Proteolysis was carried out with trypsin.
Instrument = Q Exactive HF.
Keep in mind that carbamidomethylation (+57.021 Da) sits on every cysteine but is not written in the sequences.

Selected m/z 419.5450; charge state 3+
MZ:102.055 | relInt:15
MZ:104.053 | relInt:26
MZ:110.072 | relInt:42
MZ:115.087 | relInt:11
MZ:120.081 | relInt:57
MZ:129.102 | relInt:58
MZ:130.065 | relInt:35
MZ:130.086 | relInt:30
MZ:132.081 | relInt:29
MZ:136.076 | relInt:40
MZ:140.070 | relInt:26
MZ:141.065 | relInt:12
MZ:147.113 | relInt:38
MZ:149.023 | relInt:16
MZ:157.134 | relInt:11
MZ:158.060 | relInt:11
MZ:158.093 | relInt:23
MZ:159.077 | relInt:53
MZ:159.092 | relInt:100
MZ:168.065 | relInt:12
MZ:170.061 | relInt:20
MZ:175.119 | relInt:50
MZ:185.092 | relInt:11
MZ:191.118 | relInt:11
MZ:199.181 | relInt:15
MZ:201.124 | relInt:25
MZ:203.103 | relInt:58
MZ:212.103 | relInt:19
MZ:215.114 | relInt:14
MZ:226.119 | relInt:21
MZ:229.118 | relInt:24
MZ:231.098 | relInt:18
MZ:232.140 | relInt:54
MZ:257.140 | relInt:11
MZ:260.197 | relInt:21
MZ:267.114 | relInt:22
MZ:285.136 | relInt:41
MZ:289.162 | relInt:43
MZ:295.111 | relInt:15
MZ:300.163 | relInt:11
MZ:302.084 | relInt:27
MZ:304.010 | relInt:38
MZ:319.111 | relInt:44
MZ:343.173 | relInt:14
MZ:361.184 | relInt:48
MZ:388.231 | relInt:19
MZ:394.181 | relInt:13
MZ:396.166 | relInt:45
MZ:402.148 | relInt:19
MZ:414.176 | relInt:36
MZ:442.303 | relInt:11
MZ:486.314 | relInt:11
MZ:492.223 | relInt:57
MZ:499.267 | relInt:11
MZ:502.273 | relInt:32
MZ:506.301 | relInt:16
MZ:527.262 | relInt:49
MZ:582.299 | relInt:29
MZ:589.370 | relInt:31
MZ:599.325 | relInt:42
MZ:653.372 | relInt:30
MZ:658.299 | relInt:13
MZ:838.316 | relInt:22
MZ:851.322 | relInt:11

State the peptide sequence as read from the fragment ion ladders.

Neutral mass 1255.613 Da (precursor m/z 419.5450, 3+).

In the y series, reading runs from the C-terminus and begins at water plus a proton (19.018):
y1 175.119: +156.101 = R
y2 232.140: +57.021 = G
y3 289.162: +57.022 = G
y4 388.231: +99.069 = V
y5 502.273: +114.042 = N
y6 599.325: +97.052 = P
The gap from the last y ion to the whole peptide (MH+) is 657.30, which corresponds to a gap (residues unknown)

Starting from a proton (1.007), the b series reads from the N-terminus:
b2 285.136: +284.129 = possibly F + H
b3 414.176: +129.040 = E
b4 527.262: +113.086 = L/I
b5 658.299: +131.037 = M

Together the steps give {284.129}ELMPNVGGR, with each open stretch written as its mass. L is written for L/I.

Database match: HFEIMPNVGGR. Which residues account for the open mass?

284.129 Da is HF, whose residues add up to 284.127.
The whole peptide comes to 1255.613 Da, against 1255.613 measured.

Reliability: 99%
Peak annotations: imm(E) = 102.055 | imm(M) = 104.053 | imm(H) = 110.072 | imm(F) = 120.081 | y1-NH3 = 158.093 | y1 = 175.119 | y2-NH3 = 215.114 | y2 = 232.140 | a2 = 257.140 | b2 = 285.136 | y3 = 289.162 | y6++ = 300.163 | y4 = 388.231 | b3-H2O = 396.166 | b3 = 414.176 | a4 = 499.267 | y5 = 502.273 | b4 = 527.262 | y6-NH3 = 582.299 | y6 = 599.325 | b5 = 658.299